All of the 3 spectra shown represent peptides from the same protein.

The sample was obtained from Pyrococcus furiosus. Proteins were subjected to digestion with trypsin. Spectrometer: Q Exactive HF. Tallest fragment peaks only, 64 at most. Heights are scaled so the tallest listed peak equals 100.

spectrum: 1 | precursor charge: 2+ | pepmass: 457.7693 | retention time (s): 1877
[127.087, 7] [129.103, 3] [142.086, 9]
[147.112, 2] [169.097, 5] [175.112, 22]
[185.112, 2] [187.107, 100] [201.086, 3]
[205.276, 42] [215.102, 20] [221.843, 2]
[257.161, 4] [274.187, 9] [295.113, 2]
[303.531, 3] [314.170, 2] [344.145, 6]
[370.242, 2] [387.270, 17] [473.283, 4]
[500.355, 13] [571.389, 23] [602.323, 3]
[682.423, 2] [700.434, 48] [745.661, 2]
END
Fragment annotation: a2 = 187.107, internal EA = 201.086, b2 = 215.102, y2-NH3 = 257.161, y2 = 274.187, internal EAI = 314.170, b3 = 344.145, y3-NH3 = 370.242, y3 = 387.270, y4 = 500.355, y5 = 571.389, y6-H2O = 682.423, y6 = 700.434
Best hit: DVEAIIVR (very high, 99%)

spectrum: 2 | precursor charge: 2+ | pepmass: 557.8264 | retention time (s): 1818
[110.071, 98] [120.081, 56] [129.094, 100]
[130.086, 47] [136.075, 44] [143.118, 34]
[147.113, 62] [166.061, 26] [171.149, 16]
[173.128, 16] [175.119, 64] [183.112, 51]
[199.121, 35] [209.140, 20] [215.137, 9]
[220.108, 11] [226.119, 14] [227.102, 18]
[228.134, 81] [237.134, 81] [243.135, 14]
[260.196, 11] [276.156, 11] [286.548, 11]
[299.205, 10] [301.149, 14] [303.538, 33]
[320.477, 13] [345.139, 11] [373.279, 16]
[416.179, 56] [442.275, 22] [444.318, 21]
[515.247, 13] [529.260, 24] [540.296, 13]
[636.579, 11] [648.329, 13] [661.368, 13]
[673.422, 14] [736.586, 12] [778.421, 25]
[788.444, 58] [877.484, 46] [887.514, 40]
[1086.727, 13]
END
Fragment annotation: y1-NH3 = 130.086, y1 = 147.113, b3 = 228.134, y2 = 260.196, internal TQA = 301.149, internal DTQ = 345.139, y3 = 373.279, internal DTQA = 416.179, y4 = 444.318, y6 = 673.422, y7 = 788.444, y8 = 887.514
Best hit: GAVVDTQALIK (very high, 99%)

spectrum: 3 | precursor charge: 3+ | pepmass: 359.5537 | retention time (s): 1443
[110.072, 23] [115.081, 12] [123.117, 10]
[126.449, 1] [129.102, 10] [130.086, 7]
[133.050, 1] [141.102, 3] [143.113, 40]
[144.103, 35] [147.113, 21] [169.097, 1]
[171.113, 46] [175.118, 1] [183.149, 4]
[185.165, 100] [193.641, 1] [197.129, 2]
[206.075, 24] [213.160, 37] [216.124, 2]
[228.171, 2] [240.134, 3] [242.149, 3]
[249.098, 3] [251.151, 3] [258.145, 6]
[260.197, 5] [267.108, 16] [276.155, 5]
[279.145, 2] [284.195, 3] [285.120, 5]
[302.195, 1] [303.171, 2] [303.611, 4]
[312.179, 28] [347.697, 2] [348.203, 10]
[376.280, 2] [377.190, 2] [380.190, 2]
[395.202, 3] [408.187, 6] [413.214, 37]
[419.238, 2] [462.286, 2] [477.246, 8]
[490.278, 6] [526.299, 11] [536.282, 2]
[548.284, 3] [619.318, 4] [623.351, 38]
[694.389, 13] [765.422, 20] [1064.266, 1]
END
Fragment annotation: imm. H = 110.072, y1-H2O = 129.102, y1-NH3 = 130.086, internal AP-CO = 141.102, y1 = 147.113, internal AP = 169.097, internal VA = 171.113, a2 = 185.165, b2 = 213.160, internal AAP = 240.134, internal VAA = 242.149, internal HE-H2O = 249.098, internal LH = 251.151, y2-H2O = 258.145, internal HE = 267.108, y2 = 276.155, internal LVA = 284.195, y5-H2O^2 = 303.171, y5^2 = 312.179, y6^2 = 347.697, internal PLH = 348.203, internal LHE = 380.190, y3-H2O = 395.202, y3 = 413.214, internal APLH = 419.238, internal PLHE = 477.246, y4 = 526.299, y5 = 623.351, y6 = 694.389, y7 = 765.422
Best hit: VLVAAPLHEK (very high, 99%)

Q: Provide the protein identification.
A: Phosphoglycerate dehydrogenase (PF1394, Q8U135).

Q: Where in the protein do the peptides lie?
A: VLVAAPLHEK (3-12), DVEAIIVR (41-48), GAVVDTQALIK (231-241).

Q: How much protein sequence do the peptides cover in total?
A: Sequence coverage: 29/306 residues, 9%.